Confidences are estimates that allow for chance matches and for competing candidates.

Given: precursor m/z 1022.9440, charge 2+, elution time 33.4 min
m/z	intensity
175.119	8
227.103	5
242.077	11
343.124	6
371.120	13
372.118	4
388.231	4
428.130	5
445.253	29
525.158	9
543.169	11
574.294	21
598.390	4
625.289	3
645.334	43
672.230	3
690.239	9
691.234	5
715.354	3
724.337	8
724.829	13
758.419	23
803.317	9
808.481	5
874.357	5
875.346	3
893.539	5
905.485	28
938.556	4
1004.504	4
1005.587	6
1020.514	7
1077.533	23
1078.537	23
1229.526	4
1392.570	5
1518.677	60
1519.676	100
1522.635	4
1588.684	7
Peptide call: TEPEPVYSMEAADYREAS, 0.60
Matched peaks:
625.289 y5
1229.526 y11
1392.570 y12
1588.684 y14

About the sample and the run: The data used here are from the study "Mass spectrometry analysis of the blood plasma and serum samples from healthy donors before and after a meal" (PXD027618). Sample origin: Homo sapiens. Conditions of this sample: material: blood serum; clinical group: healthy; extract: endogenous peptides (below 10 kDa ultrafiltrate, C18 desalted). The analysis was done without digesting the sample with a protease. These spectra were measured on Q Exactive HF.